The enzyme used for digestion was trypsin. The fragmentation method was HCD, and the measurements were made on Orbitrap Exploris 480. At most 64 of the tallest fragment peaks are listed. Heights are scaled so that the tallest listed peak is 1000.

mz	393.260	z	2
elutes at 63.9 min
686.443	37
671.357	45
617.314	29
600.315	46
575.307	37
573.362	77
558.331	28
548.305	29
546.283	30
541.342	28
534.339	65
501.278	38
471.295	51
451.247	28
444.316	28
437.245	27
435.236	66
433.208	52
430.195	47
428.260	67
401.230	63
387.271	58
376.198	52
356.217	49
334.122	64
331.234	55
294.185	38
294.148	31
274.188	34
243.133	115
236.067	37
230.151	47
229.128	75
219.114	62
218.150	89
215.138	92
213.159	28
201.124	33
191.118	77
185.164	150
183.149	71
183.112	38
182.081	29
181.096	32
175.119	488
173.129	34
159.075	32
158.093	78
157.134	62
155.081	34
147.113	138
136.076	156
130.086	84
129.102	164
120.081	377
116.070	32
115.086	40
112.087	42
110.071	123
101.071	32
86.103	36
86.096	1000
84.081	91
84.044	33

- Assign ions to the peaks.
  147.113 [y1]; 218.150 [y2]; 331.234 [y3]; 444.316 [y4]; 573.362 [y5]; 686.443 [y6]; 213.159 [b2]; 129.102 [y1-H2O]; 130.086 [y1-NH3]; 201.124 [y2-NH3]; 185.164 [a2]; 356.217 [internal IEL]; 84.044 [immonium E-H2O]; 84.081 [immonium K-NH3]; 86.096 [immonium L/I]

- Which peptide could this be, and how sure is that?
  {"VIELLAK": "confident, 99%"}